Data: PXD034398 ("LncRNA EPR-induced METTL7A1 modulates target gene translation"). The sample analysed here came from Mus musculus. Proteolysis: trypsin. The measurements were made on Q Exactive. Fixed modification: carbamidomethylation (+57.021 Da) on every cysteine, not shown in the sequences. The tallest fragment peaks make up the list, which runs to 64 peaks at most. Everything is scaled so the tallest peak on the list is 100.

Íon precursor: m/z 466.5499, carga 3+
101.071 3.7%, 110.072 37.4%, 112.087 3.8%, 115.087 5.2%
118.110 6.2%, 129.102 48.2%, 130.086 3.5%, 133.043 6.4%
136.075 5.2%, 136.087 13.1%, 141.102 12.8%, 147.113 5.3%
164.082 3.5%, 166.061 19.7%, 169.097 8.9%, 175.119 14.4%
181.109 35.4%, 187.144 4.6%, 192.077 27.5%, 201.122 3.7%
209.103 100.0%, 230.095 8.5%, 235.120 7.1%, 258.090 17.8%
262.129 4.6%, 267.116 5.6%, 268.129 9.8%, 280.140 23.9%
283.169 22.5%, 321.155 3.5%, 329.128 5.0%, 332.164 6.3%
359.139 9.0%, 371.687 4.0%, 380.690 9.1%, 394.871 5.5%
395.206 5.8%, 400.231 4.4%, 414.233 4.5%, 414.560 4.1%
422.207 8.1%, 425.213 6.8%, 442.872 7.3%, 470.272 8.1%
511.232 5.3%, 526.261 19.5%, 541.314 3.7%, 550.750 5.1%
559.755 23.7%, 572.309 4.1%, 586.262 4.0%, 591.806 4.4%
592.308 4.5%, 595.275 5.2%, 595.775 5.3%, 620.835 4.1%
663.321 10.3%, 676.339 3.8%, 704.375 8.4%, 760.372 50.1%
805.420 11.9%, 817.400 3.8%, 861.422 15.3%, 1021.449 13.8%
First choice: AHAPCTPHTSYR (0.99)
Theoretical neutral mass: 1396.6306 Da; Backbone bonds with an ion: 10 of 11; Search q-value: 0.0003; Source protein: Signal-induced proliferation-associated protein 1 (Sipa1, P46062); Residues: 458-469; Species: Mus musculus; Observed mass: 1396.628 Da; Order taken from the database: S10-Y11
Peak identities: 175.119 y1 +R, 425.213 y3 +SY, 526.261 y4 +T, 663.321 y5 +H, 332.164 y5²⁺, 760.372 y6 +P, 380.690 y6²⁺, 861.422 y7 +T, 1021.449 y8 +C, 511.232 y8²⁺, 559.755 y9²⁺ +P, 595.275 y10²⁺ +A, 442.872 y11³⁺ +H, 209.103 b2 +AH, 280.140 b3 +A, 321.155 y2-NH3, 371.687 y6-H2O²⁺, 422.207 y7-H2O²⁺, 550.750 y9-H2O²⁺, 262.129 b3-H2O, 181.109 a2, 141.102 int AP-CO, 169.097 int AP, 230.095 int PC-CO, 235.120 int PH, 258.090 int PC, 329.128 int APC, 359.139 int PCT, 586.262 int PHTSY, 110.072 imm(H), 112.087 imm(R-NH3), 133.043 imm(C(cam)), 136.075 imm(Y), 595.775 y10²⁺ iso1